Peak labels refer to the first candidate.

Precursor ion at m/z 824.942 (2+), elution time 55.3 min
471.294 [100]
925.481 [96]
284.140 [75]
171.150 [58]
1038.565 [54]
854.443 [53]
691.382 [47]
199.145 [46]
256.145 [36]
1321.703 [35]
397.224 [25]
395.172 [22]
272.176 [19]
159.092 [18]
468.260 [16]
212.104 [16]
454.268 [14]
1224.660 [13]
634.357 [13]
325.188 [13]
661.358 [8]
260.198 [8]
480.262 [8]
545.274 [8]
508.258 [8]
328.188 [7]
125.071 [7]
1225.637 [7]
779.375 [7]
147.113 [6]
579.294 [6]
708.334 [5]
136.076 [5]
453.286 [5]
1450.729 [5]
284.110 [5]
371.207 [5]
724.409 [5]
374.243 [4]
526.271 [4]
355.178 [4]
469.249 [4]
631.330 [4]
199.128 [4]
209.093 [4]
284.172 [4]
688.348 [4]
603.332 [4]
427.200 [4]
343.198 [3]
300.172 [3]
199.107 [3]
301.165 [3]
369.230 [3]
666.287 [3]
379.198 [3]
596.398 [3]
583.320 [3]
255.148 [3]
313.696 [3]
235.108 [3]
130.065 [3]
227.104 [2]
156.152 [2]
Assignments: imm(Y) (136.076), y1 (147.113), imm(W) (159.092), a2 (171.150), internal EP-CO (199.107), b2 (199.145), internal EP-H2O (209.093), internal PN (212.104), internal EP (227.104), internal AY (235.108), internal PW-CO (256.145), y2 (260.198), internal WI-CO (272.176), internal PW (284.140), internal WI (300.172), internal PNL (325.188), b3 (328.188), internal WIA (371.207), y3 (374.243), internal PWI (397.224), y4-H2O (453.286), y4-NH3 (454.268), internal PWIA (468.260), y4 (471.294), internal EPWI (526.271), internal PWIAY (631.330), y5 (634.357), y11(2+) (661.358), internal PWIAYG (688.348), y6 (691.382), b6 (724.409), y7 (854.443), y8 (925.481), y9 (1038.565), y10 (1224.660), y11 (1321.703), y12 (1450.729)
Call: VVEPWIAYGYPNLK
Match confidence: 99%
Mods: none; Bond coverage: 12 of 13; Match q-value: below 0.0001; Source protein: 60S ribosomal protein L7 (FUG_LOCUS477604, A0A4E9EIP7); Organism: Gibberella zeae

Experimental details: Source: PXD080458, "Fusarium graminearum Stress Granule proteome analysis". The sample was taken from Fusarium graminearum. Recorded for this sample: extract: stress granule-enriched fraction. The proteins underwent trypsin digestion. Acquisition instrument: Q Exactive.